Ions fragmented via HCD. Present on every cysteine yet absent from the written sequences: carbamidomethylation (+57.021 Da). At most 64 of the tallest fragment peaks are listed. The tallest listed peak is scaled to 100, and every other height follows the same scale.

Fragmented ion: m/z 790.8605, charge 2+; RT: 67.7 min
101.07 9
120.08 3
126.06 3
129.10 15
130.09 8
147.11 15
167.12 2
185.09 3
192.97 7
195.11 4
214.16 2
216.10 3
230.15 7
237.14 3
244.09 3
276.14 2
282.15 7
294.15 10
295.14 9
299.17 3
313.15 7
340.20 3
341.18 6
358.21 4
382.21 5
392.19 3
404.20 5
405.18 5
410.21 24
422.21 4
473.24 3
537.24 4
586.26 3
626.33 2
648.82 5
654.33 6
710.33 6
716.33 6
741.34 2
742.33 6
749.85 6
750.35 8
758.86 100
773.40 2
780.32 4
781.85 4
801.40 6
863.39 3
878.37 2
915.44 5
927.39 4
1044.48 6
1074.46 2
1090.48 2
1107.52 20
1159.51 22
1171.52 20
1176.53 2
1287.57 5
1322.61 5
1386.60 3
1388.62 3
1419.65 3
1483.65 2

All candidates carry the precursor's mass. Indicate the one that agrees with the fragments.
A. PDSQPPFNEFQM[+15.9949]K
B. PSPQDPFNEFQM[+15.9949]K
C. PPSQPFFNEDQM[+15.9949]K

Best fit: C

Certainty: 0.99
Assigned peaks: y1 (147.11); y2 (294.15); y3 (422.21); y4 (537.24); y6 (780.32); y7 (927.39); y8 (1074.46); y9 (1171.52); y9^2 (586.26); y11 (1386.60); y12 (1483.65); y12^2 (742.33); b2 (195.11); b3 (282.15); b4 (410.21); b6 (654.33); b7 (801.40); b8 (915.44); b9 (1044.48); b10 (1159.51); b11 (1287.57); y1-H2O (129.10); y1-NH3 (130.09); y2-CH4SO (230.15); y2-H2O (276.14); y3-CH4SO (358.21); y3-H2O (404.20); y3-NH3 (405.18); y4-CH4SO (473.24); y7-CH4SO (863.39); y9-CH4SO (1107.52); y11-CH4SO (1322.61); y12-CH4SO (1419.65); y12-CH4SO^2 (710.33); b4-H2O (392.19); a2 (167.12); a4 (382.21); a6 (626.33); a7 (773.40); precursor-CH4SO^2 (758.86); precursor-H2O^2 (781.85); int PS (185.09); int SQ (216.10); int NE (244.09); int PSQ-H2O (295.14); int PSQ (313.15); immonium Q (101.07); immonium F (120.08)